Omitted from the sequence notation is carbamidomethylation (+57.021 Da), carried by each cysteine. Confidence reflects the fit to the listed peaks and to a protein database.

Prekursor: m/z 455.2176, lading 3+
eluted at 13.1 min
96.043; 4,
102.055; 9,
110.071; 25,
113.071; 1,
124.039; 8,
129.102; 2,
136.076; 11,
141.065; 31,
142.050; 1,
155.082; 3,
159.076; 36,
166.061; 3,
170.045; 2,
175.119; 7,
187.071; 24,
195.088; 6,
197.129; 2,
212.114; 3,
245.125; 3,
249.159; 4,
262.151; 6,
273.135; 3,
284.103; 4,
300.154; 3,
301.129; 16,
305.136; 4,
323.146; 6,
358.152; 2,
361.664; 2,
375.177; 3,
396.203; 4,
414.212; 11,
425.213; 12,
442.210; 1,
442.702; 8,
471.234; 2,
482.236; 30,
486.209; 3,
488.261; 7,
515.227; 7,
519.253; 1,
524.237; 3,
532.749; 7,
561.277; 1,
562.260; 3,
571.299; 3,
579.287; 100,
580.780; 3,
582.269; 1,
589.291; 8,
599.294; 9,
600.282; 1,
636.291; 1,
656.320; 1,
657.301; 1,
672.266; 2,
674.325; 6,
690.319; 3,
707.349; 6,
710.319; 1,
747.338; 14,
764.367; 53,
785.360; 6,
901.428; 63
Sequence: GELYHGQPGYSR - almost certain
Mods: none; Calculated monoisotopic mass: 1362.6317 Da; Intensity explained: 81%; Protein match: Uncharacterized protein (SMACR_04104, A0A8S8ZM14); Residues: 362-373; Species: Sordaria macrospora; Measured neutral mass: 1362.631 Da; Order not fixed by the main ion series: G1-E2
Ion assignments: 175.12 is y1 | 262.15 is y2 | 425.21 is y3 | 482.24 is y4 | 579.29 is y5 | 707.35 is y6 | 764.37 is y7 | 901.43 is y8 | 532.75 is y9²⁺ | 589.29 is y10²⁺ | 187.07 is b2 | 300.15 is b3 | 600.28 is b5 | 657.30 is b6 | 785.36 is b7 | 245.13 is y2-NH3 | 561.28 is y5-H2O | 562.26 is y5-NH3 | 690.32 is y6-NH3 | 747.34 is y7-NH3 | 442.21 is y8-H2O²⁺ | 442.70 is y8-NH3²⁺ | 524.24 is y9-NH3²⁺ | 580.78 is y10-NH3²⁺ | 582.27 is b5-H2O | 159.08 is a2 | 155.08 is internal PG | 195.09 is internal HG | 273.14 is internal YH-CO | 301.13 is internal YH | 323.15 is internal HGQ | 358.15 is internal YHG | 414.21 is internal LYH | 471.23 is internal LYHG | 486.21 is internal YHGQ | 102.06 is imm. E | 110.07 is imm. H | 136.08 is imm. Y

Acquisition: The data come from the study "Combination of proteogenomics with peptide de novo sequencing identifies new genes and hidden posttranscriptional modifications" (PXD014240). Taxon: Sordaria macrospora. The proteins were cleaved with trypsin.